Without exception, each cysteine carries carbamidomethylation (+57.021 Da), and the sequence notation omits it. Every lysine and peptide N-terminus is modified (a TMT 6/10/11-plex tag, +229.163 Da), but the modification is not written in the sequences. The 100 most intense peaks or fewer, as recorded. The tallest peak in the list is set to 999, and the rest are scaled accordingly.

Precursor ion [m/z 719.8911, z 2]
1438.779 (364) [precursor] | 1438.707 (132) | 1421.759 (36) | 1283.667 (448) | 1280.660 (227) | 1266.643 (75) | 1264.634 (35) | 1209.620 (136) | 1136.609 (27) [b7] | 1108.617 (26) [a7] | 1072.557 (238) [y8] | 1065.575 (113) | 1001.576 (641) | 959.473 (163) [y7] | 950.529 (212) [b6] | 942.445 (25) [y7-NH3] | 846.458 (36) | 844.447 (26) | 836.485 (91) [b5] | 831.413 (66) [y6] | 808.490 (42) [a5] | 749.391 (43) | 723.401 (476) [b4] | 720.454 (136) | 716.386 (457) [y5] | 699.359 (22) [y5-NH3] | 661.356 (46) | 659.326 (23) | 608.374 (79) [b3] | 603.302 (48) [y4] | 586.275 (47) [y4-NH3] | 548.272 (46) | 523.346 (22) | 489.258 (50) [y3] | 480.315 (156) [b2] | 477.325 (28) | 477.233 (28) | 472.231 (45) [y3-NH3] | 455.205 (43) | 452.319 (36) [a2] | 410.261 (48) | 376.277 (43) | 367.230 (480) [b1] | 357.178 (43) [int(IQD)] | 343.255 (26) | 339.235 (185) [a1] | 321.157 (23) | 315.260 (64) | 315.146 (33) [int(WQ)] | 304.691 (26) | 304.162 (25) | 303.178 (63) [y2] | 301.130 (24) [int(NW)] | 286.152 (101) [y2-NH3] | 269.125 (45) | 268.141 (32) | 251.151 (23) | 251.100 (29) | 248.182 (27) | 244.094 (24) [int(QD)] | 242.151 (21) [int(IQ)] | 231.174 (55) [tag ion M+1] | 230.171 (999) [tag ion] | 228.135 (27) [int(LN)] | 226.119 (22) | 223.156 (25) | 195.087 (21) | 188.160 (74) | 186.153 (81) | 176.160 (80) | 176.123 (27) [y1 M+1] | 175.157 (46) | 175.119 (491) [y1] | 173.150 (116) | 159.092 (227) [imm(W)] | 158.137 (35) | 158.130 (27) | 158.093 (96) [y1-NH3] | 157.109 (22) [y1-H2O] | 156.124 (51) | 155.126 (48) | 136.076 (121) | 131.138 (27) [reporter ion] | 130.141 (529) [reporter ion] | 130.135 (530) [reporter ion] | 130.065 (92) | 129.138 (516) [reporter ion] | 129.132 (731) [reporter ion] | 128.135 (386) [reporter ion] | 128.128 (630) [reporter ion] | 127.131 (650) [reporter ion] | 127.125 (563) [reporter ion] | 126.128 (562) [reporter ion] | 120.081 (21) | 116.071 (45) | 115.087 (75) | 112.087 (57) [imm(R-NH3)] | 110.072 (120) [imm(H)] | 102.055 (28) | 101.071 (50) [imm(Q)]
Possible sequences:
#1 HIQDLNWQR (99%)
Elemental formula: C61[13C]4H100N19[15N]O17
Monoisotopic mass: 1437.7680 Da
Share of listed intensity explained: 74%
Cleavages seen: 8 of 8
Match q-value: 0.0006

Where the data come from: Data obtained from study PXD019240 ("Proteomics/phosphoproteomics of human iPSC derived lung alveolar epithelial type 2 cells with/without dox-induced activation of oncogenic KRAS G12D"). The sample is from Homo sapiens. Protease used: trypsin. Spectrometer: Q Exactive HF-X. Note that fragments of known charge are reported as if singly charged.